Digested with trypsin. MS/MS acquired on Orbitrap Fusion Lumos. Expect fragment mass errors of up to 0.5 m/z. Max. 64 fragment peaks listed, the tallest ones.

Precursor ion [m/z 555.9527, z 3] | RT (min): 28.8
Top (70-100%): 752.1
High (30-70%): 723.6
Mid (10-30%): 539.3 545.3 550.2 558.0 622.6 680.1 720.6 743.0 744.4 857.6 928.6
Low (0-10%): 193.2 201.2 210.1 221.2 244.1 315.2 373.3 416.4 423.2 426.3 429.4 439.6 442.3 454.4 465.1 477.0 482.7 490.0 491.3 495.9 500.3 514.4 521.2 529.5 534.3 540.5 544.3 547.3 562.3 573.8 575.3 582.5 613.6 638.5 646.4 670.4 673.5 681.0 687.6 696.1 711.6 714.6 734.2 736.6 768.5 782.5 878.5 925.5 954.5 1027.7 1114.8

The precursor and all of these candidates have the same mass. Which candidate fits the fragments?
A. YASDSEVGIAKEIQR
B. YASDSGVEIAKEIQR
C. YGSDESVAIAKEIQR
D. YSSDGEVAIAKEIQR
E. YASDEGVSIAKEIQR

Pick C, YGSDESVAIAKEIQR.

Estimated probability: 0.99
Identified fragments: 193.2 a2 | 221.2 b2 | 416.4 y3 | 423.2 b4 | 429.4 y7++ | 514.4 y9++ | 534.3 b5-H2O | 545.3 y4 | 550.2 prec-H2O+++ | 558.0 y10++ | 622.6 y11++ | 673.5 y5 | 680.1 y12++ | 723.6 y13++ | 743.0 y14-H2O++ | 744.4 y6 | 752.1 y14++ | 857.6 y7 | 928.6 y8 | 1027.7 y9 | 1114.8 y10